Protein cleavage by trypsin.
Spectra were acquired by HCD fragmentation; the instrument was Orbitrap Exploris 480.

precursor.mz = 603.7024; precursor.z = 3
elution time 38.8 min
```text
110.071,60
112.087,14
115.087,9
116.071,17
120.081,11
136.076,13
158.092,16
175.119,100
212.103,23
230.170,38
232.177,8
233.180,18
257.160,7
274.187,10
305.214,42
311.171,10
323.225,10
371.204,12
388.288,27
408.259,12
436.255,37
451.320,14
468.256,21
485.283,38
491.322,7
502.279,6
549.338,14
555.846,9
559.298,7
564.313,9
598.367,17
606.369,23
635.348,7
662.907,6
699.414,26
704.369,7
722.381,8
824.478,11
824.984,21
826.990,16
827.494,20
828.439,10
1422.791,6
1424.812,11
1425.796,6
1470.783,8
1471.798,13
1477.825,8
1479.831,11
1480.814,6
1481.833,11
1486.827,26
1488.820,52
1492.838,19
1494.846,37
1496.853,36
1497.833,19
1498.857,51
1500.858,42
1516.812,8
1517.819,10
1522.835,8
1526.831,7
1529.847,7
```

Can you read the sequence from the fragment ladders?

The precursor at m/z 603.7024 with charge 3+ has a neutral mass of 1808.085 Da.

y ions in order from the C-terminus, measured from water plus a proton (19.018):
y1 175.119: +156.101 = R
y2 274.187: +99.068 = V
y4 485.283: +211.096 = maybe N + P; order not shown
y5 598.367: +113.084 = L/I
y6 699.414: +101.047 = T
Last y -> MH+ (whole peptide): 1109.68 = residues left unassigned

b series from the N-terminal end, starting value H+ (1.007):
b1 436.255: +435.248 = M with the terminal +304.21
b2 549.338: +113.083 = L/I

The complement of y 699.414 lies 561.35 from b 549.338: maybe E + K(+304.21); order not shown

Sequence with mass gaps: [TMTpro]-ML(561.35 Da)TL(211.096 Da)VR. Any L could be I.

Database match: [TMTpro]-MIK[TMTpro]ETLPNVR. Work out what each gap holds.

K[TMTpro]E accounts for the 561.35 gap (calc. 561.345).
PN accounts for the 211.096 gap (calc. 211.096).
Total: 1808.084 Da calculated, 1808.085 Da from the precursor.

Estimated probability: 99%
What each peak is: 175.119 y1, 274.187 y2, 485.283 y4, 598.367 y5, 699.414 y6, 436.255 b1, 549.338 b2, 491.322 b3++, 555.846 b4++, 606.369 b5++, 662.907 b6++, 158.092 y1-NH3, 257.160 y2-NH3, 371.204 y3-NH3, 468.256 y4-NH3, 408.259 a1, 311.171 int PNV, 112.087 imm(R-NH3), 305.214 tag ion